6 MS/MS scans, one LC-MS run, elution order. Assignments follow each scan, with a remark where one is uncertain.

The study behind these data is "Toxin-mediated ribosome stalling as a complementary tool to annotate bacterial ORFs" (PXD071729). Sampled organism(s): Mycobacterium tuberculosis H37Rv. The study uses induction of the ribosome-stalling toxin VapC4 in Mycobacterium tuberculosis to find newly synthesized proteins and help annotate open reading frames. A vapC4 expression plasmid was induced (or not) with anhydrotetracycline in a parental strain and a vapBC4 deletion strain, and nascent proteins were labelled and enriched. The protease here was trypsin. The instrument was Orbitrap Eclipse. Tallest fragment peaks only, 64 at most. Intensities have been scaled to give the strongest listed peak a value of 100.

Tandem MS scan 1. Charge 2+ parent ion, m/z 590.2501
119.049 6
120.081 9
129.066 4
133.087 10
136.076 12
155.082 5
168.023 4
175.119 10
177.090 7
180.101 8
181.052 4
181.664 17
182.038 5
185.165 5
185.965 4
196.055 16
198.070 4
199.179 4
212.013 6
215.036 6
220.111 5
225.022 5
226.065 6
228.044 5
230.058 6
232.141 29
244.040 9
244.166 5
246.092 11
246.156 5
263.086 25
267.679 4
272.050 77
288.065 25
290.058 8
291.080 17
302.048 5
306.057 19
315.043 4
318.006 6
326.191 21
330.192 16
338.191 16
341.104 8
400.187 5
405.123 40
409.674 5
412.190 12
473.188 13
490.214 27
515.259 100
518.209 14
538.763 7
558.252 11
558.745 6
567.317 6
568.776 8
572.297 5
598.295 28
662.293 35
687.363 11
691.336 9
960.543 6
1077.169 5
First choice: C(pyrocam)FNIM(ox)PADGR
Assignment confidence: medium
Interpreted peaks:
m/z 120.08: immonium F
m/z 175.12: y1
m/z 232.14: y2
m/z 263.09: a2
m/z 291.08: b2
m/z 405.12: b3
m/z 490.21: a4
m/z 515.26: y5
m/z 518.21: b4
m/z 558.25: precursor-64^2
m/z 598.30: y6-64
m/z 662.29: y6

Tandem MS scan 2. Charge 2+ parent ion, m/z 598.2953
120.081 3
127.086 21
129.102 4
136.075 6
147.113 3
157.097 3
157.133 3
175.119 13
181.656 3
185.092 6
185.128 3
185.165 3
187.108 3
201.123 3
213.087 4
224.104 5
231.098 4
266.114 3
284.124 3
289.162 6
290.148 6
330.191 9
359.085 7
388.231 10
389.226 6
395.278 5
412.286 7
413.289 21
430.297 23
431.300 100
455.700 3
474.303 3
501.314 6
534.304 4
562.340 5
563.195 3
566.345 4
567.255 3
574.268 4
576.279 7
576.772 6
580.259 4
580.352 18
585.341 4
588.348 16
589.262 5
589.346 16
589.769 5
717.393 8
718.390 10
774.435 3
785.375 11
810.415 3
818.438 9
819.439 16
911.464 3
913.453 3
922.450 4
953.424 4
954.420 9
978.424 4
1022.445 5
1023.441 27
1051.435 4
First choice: DPATGGFVM(ox)VGK at M+1
Assignment confidence: very low
Interpreted peaks:
m/z 120.08: immonium F
m/z 129.10: y1-18
m/z 147.11: y1
m/z 185.09: a2
m/z 187.11: y2-17
m/z 213.09: b2
m/z 266.11: b3-18
m/z 284.12: b3
m/z 810.42: y8
m/z 911.46: y9

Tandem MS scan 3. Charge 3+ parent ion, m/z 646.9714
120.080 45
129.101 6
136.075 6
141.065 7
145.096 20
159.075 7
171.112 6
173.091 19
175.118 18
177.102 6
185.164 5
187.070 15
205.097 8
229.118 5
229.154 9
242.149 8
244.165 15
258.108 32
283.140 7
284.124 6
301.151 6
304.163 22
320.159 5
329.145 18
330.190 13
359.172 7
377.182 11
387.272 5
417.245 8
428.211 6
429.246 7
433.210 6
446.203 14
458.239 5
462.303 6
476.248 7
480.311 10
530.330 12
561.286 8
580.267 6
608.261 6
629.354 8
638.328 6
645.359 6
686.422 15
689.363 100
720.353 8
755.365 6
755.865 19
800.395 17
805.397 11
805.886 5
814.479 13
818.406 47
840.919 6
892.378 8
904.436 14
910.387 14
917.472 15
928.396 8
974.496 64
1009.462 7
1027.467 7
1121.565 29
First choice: ADAAVAAGADVVGSDDLIER with an aluminium ion in place of three protons (+23.958 Da); the site is not settled
Assignment confidence: fairly high
Interpreted peaks:
m/z 159.08: a2
m/z 175.12: y1
m/z 187.07: b2
m/z 258.11: b3
m/z 301.15: a4
m/z 304.16: y2
m/z 329.15: b4
m/z 417.25: y3
m/z 428.21: b5
m/z 530.33: y4
m/z 645.36: y5
m/z 805.89: y16^2
m/z 904.44: y8

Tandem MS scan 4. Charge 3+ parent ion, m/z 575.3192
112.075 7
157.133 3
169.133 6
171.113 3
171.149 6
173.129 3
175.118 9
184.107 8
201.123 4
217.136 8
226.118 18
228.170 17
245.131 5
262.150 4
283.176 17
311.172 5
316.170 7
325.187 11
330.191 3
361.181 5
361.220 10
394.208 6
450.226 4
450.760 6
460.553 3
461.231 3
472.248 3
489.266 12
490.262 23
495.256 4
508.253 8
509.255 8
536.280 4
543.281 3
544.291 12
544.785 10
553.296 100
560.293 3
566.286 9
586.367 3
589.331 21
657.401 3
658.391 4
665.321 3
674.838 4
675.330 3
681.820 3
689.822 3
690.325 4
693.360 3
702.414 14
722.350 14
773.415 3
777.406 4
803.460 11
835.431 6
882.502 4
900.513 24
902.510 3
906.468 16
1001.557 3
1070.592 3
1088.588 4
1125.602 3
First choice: not identified

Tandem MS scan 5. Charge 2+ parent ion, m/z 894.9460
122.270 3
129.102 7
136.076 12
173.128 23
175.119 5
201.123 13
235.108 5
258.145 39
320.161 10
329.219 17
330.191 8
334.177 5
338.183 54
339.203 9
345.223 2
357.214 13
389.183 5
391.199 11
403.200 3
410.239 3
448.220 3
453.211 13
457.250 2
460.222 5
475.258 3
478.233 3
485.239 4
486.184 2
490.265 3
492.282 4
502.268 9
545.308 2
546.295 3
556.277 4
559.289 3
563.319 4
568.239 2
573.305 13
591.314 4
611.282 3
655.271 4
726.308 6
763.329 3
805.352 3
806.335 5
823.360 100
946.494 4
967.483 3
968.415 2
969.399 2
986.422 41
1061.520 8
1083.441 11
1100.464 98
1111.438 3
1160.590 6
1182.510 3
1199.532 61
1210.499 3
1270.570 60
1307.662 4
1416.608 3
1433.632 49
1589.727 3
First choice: GPGAAQFVN(deam)SALTNDLGR
Assignment confidence: low
Also possible: PWDRPWSRAASMATR at M+1 - very low
More than one peptide fits the precursor and some of the fragments.
Interpreted peaks (best match):
m/z 175.12: y1
m/z 345.22: y3
m/z 946.49: y9
m/z 1061.52: y10
m/z 1160.59: y11
m/z 1307.66: y12

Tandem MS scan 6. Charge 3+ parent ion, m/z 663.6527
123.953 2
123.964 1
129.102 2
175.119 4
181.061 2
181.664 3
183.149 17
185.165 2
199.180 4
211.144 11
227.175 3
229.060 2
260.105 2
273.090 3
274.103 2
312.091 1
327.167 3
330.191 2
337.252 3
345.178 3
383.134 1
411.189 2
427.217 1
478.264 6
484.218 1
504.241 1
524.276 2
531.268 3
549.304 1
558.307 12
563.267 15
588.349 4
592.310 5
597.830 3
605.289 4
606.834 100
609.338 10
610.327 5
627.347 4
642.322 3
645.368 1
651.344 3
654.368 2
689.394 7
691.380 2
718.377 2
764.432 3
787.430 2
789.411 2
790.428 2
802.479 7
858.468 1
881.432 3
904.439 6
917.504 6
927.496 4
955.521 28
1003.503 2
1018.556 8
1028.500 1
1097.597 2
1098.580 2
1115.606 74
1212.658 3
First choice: C(cam)VVNGPQETVDALTEEAR at M+1
Assignment confidence: fairly high
Interpreted peaks:
m/z 175.12: y1
m/z 260.11: b2
m/z 504.24: y4
m/z 605.29: y5
m/z 718.38: y6
m/z 789.41: y7
m/z 904.44: y8
m/z 1003.50: y9